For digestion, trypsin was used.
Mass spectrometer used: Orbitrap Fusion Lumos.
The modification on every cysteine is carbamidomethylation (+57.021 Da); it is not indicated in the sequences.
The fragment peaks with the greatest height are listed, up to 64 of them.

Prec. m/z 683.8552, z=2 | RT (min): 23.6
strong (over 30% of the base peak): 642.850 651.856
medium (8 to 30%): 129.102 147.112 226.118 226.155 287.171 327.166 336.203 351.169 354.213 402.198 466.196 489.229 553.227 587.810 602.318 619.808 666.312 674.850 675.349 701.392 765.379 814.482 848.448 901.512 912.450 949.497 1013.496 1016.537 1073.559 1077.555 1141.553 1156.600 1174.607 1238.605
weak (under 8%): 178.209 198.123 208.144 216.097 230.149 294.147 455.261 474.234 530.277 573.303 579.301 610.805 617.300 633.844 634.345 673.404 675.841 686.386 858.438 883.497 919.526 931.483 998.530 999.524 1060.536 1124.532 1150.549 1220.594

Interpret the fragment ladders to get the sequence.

The neutral mass calculated from the precursor m/z 683.8552 and charge 2+ is 1365.696 Da.

Beginning at water plus a proton (19.018), read the y ions from the C-terminus:
y1 147.112: +128.094 = K
y2 294.147: +147.035 = M(+15.99)
y3 351.169: +57.022 = G
y4 466.196: +115.027 = possibly D
y5 553.227: +87.031 = S
y6 666.312: +113.085 = L/I
y7 765.379: +99.067 = V
y8 912.450: +147.071 = F
y9 1013.496: +101.046 = T
y10 1141.553: +128.057 = Q
y11 1238.605: +97.052 = P
Mass difference, last y ion to MH+: 128.10 = K

Series: b; read from: N-terminus; start: a proton (1.007):
b2 226.155: +225.148 = a gap that fits K + P (order open)
b3 354.213: +128.058 = Q
b4 455.261: +101.048 = T
b6 701.392: +246.131 = a gap that fits F + V (order open)
b7 814.482: +113.090 = L/I
b8 901.512: +87.030 = S
b9 1016.537: +115.025 = possibly D
b10 1073.559: +57.022 = G
b11 1220.594: +147.035 = M(+15.99)
From the final b ion to the whole peptide (MH+ minus water): 128.10 = K

Together the steps give KPQTFVLS[115.025 Da]GM[Oxidation]K, with each open stretch written as its mass. Mass does not tell L from I, so L stands for either.

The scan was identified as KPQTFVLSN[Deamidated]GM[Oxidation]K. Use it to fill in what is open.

- N[Deamidated]: calculated 115.027, observed 115.025
Whole peptide: calculated 1365.696 Da, measured 1365.696.

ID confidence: very strong
Annotated peaks: 147.112 y1 +K | 294.147 y2 +M[Oxidation] | 351.169 y3 +G | 466.196 y4 +N[Deamidated] | 553.227 y5 +S | 666.312 y6 +L | 765.379 y7 +V | 912.450 y8 +F | 1013.496 y9 +T | 1141.553 y10 +Q | 1238.605 y11 +P | 619.808 y11++ | 226.155 b2 +KP | 354.213 b3 +Q | 455.261 b4 +T | 701.392 b6 +FV | 814.482 b7 +L | 901.512 b8 +S | 1016.537 b9 +N[Deamidated] | 1073.559 b10 +G | 1220.594 b11 +M[Oxidation] | 610.805 b11++ | 129.102 y1-H2O | 230.149 y2-CH4SO | 287.171 y3-CH4SO | 402.198 y4-CH4SO | 489.229 y5-CH4SO | 848.448 y8-CH4SO | 949.497 y9-CH4SO | 1077.555 y10-CH4SO | 1124.532 y10-NH3 | 1174.607 y11-CH4SO | 587.810 y11-CH4SO++ | 208.144 b2-H2O | 336.203 b3-H2O | 883.497 b8-H2O | 998.530 b9-H2O | 1156.600 b11-CH4SO | 673.404 a6 | 651.856 parent-CH4SO++ | 674.850 parent-H2O++ | 198.123 int(PQ-CO) | 226.118 int(PQ) | 327.166 int(PQT) | 474.234 int(PQTF) | 573.303 int(PQTFV) | 686.386 int(PQTFVL) | 675.349 parent-H2O++ iso1